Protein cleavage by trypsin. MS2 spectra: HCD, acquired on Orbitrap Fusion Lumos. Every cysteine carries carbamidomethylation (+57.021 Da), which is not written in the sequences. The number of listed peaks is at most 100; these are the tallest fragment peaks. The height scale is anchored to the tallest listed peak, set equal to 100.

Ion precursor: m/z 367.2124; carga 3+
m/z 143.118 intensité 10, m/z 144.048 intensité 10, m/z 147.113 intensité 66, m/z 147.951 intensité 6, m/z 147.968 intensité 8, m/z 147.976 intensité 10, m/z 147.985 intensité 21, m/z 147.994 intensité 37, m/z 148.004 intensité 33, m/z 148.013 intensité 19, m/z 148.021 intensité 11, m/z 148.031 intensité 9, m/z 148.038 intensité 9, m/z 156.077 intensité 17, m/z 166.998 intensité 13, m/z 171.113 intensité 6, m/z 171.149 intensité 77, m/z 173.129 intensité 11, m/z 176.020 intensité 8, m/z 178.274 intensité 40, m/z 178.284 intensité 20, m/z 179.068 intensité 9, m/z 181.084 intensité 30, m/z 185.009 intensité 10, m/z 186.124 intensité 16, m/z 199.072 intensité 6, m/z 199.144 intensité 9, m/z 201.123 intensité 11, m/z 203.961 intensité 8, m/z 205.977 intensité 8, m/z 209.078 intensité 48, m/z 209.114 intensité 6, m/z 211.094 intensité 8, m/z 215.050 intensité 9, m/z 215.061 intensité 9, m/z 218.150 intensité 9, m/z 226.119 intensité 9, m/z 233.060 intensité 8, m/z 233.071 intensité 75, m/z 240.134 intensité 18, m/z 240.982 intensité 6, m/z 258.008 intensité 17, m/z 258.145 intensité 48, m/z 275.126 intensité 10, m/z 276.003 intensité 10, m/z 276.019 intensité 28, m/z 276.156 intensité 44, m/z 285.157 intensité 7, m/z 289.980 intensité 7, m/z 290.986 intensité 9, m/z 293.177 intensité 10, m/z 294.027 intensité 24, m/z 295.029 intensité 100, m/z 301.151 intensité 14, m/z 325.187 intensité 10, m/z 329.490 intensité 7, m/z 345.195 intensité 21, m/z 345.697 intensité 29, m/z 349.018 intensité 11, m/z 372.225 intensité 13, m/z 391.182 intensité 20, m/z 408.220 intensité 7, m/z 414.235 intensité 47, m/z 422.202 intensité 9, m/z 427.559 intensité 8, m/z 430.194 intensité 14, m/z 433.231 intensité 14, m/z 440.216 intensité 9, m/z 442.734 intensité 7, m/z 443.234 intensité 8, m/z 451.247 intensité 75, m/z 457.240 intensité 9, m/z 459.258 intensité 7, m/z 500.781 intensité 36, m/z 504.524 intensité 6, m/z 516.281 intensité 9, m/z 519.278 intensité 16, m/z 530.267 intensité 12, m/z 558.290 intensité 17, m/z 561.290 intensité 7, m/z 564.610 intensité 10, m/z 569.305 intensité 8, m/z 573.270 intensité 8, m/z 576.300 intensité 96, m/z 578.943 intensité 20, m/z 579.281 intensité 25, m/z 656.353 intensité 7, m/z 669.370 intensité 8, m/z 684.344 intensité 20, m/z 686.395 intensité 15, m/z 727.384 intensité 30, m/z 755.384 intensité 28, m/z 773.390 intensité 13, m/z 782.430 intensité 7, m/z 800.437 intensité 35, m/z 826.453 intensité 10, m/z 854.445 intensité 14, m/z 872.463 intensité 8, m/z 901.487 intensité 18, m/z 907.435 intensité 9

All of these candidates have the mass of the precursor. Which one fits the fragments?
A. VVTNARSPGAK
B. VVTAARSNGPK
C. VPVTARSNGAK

Which one? A, VVTNARSPGAK. Per candidate, the matched b and y ions number 11 for A, 6 for B and 3 for C.

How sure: secure, 99%
Interpreted peaks: 147.11 y1, 171.15 a2, 199.14 b2, 201.12 y2-NH3, 218.15 y2, 226.12 internal PGA, 258.15 y3-NH3, 372.23 y4, 414.24 b4, 433.23 b9-NH3(2+), 442.73 y9-NH3(2+), 443.23 internal TNAR, 451.25 y9(2+), 459.26 y5, 500.78 y10(2+), 669.37 y7-NH3, 686.40 y7, 782.43 y8-H2O, 800.44 y8, 901.49 y9